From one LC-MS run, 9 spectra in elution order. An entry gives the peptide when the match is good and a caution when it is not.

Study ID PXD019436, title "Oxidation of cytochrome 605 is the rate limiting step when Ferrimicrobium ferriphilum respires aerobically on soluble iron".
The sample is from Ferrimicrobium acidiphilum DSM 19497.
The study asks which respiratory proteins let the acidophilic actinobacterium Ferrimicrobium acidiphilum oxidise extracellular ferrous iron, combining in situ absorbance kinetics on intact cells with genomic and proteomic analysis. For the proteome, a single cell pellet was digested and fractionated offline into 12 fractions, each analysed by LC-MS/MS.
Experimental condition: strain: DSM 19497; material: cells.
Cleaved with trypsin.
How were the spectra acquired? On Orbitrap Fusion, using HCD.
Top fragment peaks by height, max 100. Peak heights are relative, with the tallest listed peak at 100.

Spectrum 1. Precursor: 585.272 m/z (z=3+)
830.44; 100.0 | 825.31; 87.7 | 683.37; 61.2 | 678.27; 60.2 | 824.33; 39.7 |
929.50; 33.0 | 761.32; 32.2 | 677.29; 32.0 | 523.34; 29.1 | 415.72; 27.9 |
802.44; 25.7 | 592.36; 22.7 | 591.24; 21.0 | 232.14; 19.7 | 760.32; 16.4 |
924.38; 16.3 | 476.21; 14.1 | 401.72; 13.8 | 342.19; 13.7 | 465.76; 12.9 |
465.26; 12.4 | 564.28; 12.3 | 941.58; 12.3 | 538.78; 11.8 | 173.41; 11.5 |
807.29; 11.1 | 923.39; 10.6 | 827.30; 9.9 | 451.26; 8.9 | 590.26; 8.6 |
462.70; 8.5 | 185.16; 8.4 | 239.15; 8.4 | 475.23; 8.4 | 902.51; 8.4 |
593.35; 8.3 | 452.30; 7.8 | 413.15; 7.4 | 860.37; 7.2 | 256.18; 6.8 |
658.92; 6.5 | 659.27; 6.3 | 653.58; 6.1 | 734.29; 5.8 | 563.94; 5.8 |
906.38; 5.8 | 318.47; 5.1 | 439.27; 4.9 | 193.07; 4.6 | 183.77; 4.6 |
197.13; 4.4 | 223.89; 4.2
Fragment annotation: no assignments
Best hit: unknown
Some peaks fit a peptide that may have been co-isolated: VRPVAC(cam)FVM(ox)SDENGR, 3+, precursor 584.94. Ions: y2+ 232.14, b2+ 256.18, b4+ 452.30, y4+ 475.23, b5+ 523.34, y5+ 590.26, y6+ 677.29, b6+ 683.37, y7+ 824.33, b7+ 830.44, y8+ 923.39, b8+ 929.50

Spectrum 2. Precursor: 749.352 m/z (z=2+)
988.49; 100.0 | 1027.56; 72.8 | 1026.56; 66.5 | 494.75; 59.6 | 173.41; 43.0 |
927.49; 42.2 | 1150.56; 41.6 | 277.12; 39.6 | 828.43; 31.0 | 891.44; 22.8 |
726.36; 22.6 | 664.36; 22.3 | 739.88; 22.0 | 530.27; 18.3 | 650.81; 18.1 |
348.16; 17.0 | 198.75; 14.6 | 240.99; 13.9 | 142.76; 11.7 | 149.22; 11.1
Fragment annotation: no assignments
Best hit: none found

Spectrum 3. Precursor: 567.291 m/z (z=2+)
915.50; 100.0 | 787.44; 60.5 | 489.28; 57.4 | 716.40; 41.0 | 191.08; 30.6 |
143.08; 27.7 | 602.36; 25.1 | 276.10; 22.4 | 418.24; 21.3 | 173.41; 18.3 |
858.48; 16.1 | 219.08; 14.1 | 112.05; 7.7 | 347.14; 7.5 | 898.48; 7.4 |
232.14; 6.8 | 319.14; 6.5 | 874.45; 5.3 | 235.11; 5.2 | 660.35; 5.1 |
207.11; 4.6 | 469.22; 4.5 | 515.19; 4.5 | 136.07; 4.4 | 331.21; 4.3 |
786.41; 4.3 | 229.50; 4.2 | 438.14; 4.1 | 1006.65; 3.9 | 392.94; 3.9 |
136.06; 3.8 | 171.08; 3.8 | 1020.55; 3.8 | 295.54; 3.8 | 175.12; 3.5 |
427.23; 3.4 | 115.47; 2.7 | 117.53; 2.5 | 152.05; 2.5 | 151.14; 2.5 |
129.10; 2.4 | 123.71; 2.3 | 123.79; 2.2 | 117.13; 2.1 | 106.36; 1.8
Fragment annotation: no assignments
Best hit: not identified

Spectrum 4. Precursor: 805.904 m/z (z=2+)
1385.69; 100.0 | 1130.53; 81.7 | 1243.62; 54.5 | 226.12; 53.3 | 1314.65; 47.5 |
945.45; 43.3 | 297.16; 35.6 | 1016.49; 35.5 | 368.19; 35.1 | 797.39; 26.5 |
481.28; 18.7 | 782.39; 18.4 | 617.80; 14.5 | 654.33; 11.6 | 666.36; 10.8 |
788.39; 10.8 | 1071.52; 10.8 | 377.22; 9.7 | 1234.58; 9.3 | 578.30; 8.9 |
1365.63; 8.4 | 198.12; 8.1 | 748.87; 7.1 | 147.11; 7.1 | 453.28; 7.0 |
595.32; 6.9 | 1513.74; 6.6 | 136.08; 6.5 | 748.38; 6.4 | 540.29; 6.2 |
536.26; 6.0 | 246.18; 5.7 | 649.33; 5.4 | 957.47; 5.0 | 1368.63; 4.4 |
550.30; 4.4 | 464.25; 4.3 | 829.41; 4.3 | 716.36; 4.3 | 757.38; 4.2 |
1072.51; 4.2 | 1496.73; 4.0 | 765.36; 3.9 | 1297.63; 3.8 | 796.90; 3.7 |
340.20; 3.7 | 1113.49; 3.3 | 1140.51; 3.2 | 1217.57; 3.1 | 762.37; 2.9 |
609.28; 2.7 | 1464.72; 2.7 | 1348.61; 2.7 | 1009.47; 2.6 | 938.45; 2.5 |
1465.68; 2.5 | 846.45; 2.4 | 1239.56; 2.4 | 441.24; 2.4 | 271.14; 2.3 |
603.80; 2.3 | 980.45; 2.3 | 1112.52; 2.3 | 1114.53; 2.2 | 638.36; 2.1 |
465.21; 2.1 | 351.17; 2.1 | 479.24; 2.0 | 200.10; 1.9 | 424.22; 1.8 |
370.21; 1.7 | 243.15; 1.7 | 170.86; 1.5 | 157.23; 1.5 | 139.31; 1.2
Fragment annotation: no assignments
Best hit: unidentified

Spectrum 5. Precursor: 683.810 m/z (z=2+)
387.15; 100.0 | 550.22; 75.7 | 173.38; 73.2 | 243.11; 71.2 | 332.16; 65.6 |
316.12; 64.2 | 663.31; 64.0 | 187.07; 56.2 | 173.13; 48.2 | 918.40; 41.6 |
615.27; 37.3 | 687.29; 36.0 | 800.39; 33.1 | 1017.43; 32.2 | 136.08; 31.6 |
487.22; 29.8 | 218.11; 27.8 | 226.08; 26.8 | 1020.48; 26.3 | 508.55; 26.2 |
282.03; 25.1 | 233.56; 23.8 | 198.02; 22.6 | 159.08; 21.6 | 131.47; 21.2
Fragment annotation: no assignments
Best hit: no peptide assigned

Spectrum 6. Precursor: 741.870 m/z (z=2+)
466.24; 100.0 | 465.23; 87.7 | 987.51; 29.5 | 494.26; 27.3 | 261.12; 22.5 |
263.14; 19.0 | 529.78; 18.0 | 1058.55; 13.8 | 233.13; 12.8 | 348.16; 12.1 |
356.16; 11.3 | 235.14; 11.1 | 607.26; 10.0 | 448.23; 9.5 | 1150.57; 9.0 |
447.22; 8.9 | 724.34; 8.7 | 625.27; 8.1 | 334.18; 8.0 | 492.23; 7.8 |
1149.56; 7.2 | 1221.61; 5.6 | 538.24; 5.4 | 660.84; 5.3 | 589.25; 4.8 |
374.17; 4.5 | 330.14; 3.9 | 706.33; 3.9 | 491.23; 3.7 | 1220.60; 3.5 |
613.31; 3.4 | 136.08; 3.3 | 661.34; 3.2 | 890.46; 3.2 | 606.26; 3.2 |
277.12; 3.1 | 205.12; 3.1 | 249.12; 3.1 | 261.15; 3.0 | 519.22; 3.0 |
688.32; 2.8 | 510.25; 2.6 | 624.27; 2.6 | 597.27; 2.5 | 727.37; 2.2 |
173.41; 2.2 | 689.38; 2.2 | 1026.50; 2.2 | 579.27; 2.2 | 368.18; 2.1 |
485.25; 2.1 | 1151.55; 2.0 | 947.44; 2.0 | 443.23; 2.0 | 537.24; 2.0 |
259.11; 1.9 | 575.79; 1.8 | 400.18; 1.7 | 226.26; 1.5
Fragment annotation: no assignments
Best hit: no peptide assigned

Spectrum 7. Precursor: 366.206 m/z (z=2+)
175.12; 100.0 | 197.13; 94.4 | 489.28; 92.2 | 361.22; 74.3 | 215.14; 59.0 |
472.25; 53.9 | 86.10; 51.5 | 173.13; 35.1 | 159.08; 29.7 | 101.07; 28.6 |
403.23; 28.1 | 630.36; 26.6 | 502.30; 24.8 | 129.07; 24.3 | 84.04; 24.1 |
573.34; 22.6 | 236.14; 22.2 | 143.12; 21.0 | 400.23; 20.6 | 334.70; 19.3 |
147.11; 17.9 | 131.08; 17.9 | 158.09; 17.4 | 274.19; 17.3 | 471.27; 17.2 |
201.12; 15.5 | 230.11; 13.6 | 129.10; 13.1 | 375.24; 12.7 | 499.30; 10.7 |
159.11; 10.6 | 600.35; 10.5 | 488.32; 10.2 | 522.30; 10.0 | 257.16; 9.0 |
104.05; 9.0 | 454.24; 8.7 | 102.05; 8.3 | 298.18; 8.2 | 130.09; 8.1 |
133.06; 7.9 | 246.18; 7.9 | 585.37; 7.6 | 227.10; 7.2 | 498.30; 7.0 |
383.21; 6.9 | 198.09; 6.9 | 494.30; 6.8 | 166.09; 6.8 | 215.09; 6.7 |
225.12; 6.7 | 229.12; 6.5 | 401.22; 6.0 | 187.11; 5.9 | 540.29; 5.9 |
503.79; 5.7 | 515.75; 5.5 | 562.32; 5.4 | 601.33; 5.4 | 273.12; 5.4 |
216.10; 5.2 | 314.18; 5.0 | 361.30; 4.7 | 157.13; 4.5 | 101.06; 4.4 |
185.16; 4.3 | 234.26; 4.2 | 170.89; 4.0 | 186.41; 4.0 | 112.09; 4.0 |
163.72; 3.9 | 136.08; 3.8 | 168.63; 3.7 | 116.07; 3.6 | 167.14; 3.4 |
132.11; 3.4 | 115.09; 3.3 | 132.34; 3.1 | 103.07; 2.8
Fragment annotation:
- y1+ +R, 175.12
- y3+ +ID, 403.23
- y4+ +V, 502.30
- y5+ +A, 573.34
- y6+ +G, 630.36
- b2+ +TG, 159.08
- b3+ +A, 230.11
- y1-NH3+, 158.09
- y2-NH3+, 273.12
- a2+, 131.08
- immonium L/I, 86.10
- immonium R-NH3, 112.09
Best hit: TGAVIDR (prob. 75%)

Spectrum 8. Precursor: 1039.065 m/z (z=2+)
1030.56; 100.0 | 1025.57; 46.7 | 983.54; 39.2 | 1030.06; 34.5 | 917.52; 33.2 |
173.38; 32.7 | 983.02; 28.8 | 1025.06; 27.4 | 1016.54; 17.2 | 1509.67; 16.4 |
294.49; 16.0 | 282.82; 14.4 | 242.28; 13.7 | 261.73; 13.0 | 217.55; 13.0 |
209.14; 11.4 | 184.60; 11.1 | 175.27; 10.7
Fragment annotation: no assignments
Best hit: unknown

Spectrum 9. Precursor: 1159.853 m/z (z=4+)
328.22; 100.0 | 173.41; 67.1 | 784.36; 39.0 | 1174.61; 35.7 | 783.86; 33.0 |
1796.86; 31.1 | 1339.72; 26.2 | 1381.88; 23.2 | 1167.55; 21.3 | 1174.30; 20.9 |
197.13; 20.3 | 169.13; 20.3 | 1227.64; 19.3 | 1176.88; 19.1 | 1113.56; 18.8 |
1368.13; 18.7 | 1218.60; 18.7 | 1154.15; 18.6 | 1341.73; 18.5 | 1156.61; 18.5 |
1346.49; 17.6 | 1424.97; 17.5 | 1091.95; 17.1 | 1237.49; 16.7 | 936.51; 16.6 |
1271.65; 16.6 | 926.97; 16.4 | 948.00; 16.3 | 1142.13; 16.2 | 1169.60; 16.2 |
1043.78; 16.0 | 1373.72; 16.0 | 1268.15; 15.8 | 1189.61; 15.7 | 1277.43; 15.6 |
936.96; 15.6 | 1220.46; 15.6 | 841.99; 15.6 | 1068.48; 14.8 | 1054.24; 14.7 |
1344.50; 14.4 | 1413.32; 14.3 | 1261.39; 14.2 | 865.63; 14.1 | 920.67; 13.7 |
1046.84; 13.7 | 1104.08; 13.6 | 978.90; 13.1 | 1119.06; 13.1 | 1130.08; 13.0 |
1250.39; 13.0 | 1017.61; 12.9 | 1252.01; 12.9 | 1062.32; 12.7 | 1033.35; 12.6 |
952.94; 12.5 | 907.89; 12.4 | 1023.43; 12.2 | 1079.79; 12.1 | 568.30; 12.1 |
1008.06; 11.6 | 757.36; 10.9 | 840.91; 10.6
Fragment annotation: no assignments
Best hit: not identified